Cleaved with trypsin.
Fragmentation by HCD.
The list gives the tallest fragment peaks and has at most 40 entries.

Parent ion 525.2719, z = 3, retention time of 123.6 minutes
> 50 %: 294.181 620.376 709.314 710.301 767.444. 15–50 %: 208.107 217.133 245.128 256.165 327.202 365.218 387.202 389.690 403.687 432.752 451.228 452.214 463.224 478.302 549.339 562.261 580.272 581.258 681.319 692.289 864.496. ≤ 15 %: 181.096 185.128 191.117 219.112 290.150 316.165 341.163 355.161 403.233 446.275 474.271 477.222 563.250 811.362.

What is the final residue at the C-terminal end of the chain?
Lysine, K.

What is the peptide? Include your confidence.
1. [-17.0265]-QPKDEEPFAALAFK (0.90)

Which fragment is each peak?
294.18 (y2), 365.22 (y3), 478.30 (y4), 549.34 (y5), 620.38 (y6), 767.44 (y7), 864.50 (y8), 432.75 (y8^2), 452.21 (b4), 581.26 (b5), 710.30 (b6), 563.25 (b5-H2O), 692.29 (b6-H2O), 181.10 (a2), 185.13 (int. AL), 191.12 (int. FA-CO), 217.13 (int. PF-CO), 219.11 (int. FA), 245.13 (int. PF), 256.17 (int. AAL), 290.15 (int. FAA), 316.17 (int. PFA), 327.20 (int. AALA), 387.20 (int. PFAA), 403.23 (int. FAAL)

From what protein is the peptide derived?
Elongation factor G (fusA-1, Q8KAG9), residues 310 to 323.

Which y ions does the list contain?
y2, y3, y4, y5, y6, y7 and y8.

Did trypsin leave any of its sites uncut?
1, after K3.

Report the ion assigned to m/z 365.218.
The ion y3 gives the peak at m/z 365.218; it corresponds to the last 3 residues (AFK), charge 1+.